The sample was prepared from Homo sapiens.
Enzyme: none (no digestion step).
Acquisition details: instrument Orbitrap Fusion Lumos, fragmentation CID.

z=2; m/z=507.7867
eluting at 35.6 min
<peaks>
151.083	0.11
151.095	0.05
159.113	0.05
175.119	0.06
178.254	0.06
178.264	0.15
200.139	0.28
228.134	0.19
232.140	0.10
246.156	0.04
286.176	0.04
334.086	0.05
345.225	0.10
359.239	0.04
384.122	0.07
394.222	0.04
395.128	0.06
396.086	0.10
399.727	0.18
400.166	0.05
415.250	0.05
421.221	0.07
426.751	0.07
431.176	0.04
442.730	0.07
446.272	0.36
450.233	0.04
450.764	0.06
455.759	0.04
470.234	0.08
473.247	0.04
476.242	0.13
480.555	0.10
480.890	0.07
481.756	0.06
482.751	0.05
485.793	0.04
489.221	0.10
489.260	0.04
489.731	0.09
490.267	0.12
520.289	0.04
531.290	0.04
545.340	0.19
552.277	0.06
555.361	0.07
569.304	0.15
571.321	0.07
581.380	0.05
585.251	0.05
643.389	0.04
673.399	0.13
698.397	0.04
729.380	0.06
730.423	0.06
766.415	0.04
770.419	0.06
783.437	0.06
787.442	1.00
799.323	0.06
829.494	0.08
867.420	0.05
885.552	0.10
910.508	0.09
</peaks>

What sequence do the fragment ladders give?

Precursor: m/z 507.7867; charge: 2+; neutral mass: 1013.559 Da.

For the y series, read from the C-terminus and start from water plus a proton (19.018):
y1 175.119: +156.101 = R
y2 232.140: +57.021 = G
y3 345.225: +113.085 = L/I
y4 446.272: +101.047 = T
y5 545.340: +99.068 = V
y6 673.399: +128.059 = Q
y7 787.442: +114.043 = N
Last y ion to whole peptide (MH+): 227.12 = a mass that would fit A + R, or L/I + N, or Q + V

b ions, from the N-terminus, starting at a proton (1.007):
b2 228.134: +227.127 = a mass that would fit A + R, or L/I + N, or Q + V
b4 470.234: +242.100 = a mass that would fit N + Q
b5 569.304: +99.070 = V
b7 783.437: +214.133 = a mass that would fit L/I + T
Last b ion to MH+ minus water: 213.12 = a mass that would fit G + R, or N + V

That gives (227.127 Da)NQVTLGR; these steps do not settle the rest. Read L as L or I.

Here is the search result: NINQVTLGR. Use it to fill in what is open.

- NI: calculated 227.127, observed 227.127
The whole peptide comes to 1013.562 Da, against 1013.559 measured.

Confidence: very strong
Annotation: y1 = 175.12; a2 = 200.14; b2 = 228.13; y2 = 232.14; y3 = 345.23; y7++ = 394.22; y4 = 446.27; y8++ = 450.76; b4 = 470.23; y5 = 545.34; b5-NH3 = 552.28; b5 = 569.30; y6 = 673.40; b7-NH3 = 766.42; y7-NH3 = 770.42; b7 = 783.44; y7 = 787.44